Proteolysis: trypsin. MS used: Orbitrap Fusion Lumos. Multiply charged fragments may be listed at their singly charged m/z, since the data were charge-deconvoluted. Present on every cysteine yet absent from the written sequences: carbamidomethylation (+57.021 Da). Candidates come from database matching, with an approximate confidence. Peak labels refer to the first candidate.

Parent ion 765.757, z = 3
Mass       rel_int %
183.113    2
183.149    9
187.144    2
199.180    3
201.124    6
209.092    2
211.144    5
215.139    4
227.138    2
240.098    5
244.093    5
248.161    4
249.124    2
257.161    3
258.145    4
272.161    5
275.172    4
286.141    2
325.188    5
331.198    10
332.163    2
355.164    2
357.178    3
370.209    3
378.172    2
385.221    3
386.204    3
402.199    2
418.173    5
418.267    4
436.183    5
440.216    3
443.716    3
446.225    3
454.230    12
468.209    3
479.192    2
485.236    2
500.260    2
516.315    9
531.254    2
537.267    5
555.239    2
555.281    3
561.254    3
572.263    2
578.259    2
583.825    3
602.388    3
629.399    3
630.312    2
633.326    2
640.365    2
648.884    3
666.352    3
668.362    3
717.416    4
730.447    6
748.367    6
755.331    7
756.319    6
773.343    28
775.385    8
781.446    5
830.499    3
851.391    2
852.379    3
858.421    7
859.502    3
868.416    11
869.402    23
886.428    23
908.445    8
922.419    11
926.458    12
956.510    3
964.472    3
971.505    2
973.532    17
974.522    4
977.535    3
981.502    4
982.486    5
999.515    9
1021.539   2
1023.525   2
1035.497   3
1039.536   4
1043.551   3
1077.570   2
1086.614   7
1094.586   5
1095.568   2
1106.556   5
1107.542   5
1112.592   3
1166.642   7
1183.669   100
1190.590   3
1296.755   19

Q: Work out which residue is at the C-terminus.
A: Lysine, written K.

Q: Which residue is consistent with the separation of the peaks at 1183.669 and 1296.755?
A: The spacing comes out at 113.086. That corresponds to leucine or isoleucine (L/I), residue mass 113.084.

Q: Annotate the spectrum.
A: 1183.669 y10, 773.343 b7, 869.402 b8-17, 886.428 b8, 1296.755 y11, 973.532 y8, 454.230 int(PLNE), 868.416 b8-18, 516.315 y4, 999.515 b9, 183.149 int(LP-28), 1086.614 y9, 1166.642 y10-17, 755.331 b7-18, 730.447 y6, 756.319 b7-17, 325.188 int(PLN), 244.093 int(NE), 211.144 int(LP), 982.486 b9-17, 1094.586 b10-18, 240.098 b2-17, 275.172 y2, 981.502 b9-18, 258.145 y2-17, 215.139 int(TI), 648.884 y11(2+), 555.281 int(PLNET), 386.204 y3-17, 629.399 y5, 385.221 y3-18, 583.825 y10-17(2+), 1112.592 b10, 956.510 y8-17, 257.161 y2-18, 668.362 int(PLNETI), 357.178 int(QLD), 370.209 b3, 468.209 b4-17, 402.199 int(SSNL), 640.365 y11-17(2+), 555.239 b5-17, 572.263 b5, 187.144 int(TI-28), 485.236 b4, 1095.568 b10-17

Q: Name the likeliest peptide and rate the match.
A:
  QQLDSSNLILPLNETILQQK, near certain

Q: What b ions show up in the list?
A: b3, b4, b5, b7, b8, b9 and b10.

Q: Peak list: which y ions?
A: y2, y4, y5, y6, y8, y9, y10 and y11.

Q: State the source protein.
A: Transcription initiation factor TFIID subunit 1 (TAF1, P46677), residues 419 to 438.